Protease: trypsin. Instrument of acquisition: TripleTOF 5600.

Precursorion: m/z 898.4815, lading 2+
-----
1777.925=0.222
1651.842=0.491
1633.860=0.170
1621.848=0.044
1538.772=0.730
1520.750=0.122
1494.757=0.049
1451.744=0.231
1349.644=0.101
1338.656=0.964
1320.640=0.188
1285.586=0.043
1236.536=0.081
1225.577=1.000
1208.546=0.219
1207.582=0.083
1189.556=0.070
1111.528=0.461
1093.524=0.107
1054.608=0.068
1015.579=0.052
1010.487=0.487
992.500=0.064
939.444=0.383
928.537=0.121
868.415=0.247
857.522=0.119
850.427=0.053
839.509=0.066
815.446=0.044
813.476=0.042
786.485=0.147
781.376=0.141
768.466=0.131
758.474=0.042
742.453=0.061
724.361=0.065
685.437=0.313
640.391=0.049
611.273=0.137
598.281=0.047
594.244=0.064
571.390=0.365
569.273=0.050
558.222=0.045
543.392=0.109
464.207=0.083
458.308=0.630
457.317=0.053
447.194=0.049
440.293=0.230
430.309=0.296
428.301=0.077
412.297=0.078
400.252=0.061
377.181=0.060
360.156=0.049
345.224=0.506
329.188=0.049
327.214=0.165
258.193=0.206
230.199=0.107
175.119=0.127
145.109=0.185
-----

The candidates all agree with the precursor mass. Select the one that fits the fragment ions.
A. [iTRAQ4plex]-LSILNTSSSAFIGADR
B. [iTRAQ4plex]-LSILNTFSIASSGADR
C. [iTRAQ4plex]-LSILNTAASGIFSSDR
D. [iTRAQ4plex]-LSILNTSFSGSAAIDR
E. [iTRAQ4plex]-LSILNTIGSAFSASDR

Answer: C
b and y ions matched: 14 for A, 14 for B, 23 for C, 14 for D and 15 for E.

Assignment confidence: 99%
Fragment annotation:
mz,ion
145.11,cleaved tag
175.12,y1
230.20,a1
258.19,b1
327.21,b2-H2O
345.22,b2
360.16,y3-NH3
377.18,y3
430.31,a3
440.29,b3-H2O
458.31,b3
464.21,y4
571.39,b4
594.24,y5-NH3
611.27,y5
685.44,b5
724.36,y6
768.47,b6-H2O
781.38,y7
786.49,b6
839.51,b7-H2O
857.52,b7
868.42,y8
939.44,y9
1010.49,y10
1015.58,b9
1054.61,b10-H2O
1093.52,y11-H2O
1111.53,y11
1207.58,y12-H2O
1208.55,y12-NH3
1225.58,y12
1320.64,y13-H2O
1338.66,y13
1451.74,y14
1520.75,y15-H2O
1538.77,y15
1621.85,b15